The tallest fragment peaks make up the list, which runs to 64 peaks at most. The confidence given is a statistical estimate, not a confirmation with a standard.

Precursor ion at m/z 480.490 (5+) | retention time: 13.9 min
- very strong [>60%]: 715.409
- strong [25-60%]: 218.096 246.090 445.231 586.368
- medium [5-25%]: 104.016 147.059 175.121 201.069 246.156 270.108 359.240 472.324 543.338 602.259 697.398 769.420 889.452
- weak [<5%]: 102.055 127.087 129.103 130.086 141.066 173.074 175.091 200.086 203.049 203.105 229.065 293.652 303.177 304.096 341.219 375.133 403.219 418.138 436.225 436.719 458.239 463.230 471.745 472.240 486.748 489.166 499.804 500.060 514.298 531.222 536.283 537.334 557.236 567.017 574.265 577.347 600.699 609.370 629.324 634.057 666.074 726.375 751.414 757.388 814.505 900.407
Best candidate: TTISPVTAPGKKPDRPAVKLPPK (probable, 90%)
Modifications: none
Monoisotopic mass: 2397.4108 Da
Matched intensity: 8%
Bonds covered: 7 of 22
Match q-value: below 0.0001
Protein: Polysaccharide deacetylase (Amuc_1500, B2UL49)
Organism: Akkermansia muciniphila
Observed mass: 2397.414 Da
Identified fragments:
129.103 → y1-H2O
130.086 → y1-NH3
203.105 → b2
341.219 → y3
403.219 → b4
543.338 → y15+++
567.017 → y16+++
600.699 → y17+++
609.370 → y11++
666.074 → y19+++
814.505 → y15++

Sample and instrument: Sample species: Akkermansia muciniphila ATCC BAA-835. Cleavage enzyme: trypsin. Data were collected with HCD fragmentation on Orbitrap Exploris 480.